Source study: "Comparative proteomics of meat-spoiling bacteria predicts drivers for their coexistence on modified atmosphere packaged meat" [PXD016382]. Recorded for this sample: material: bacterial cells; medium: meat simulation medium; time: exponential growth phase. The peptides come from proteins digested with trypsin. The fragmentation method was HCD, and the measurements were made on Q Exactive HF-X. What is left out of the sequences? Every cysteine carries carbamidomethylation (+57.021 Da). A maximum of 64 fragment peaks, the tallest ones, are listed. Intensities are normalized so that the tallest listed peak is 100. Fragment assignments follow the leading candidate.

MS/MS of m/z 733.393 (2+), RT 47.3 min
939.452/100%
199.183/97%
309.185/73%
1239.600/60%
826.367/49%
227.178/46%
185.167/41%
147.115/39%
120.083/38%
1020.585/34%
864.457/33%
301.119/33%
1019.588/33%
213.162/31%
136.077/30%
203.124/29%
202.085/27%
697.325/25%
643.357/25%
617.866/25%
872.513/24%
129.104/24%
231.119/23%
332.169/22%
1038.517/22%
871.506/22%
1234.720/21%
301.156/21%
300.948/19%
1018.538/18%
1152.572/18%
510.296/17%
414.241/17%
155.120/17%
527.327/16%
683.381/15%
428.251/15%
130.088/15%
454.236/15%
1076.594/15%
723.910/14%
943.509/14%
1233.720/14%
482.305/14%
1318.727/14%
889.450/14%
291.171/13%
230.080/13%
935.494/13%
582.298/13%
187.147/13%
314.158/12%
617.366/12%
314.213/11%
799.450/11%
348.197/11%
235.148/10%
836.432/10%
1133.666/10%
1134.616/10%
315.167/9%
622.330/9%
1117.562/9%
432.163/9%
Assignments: 147.115 = y1 +K | 291.171 = y3 +GS | 454.236 = y4 +Y | 582.298 = y5 +Q | 697.325 = y6 +D | 826.367 = y7 +E | 939.452 = y8 +L | 1038.517 = y9 +V | 1152.572 = y10 +N | 1239.600 = y11 +S | 227.178 = b2 +LL | 314.213 = b3 +S | 428.251 = b4 +N | 527.327 = b5 +V | 129.104 = y1-H2O | 130.088 = y1-NH3 | 510.296 = b5-NH3 | 199.183 = a2 | 301.156 = SNV internal | 414.241 = LSNV internal | 136.077 = immonium Y
Peptide: LLSNVLEDQYGSK (high)
Modifications: none | Formula: C64H104N16O23 | Share of listed intensity explained: 44% | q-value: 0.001 | From protein: Foldase protein PrsA (prsA, A0AAW9K2S6) | Location: 57-69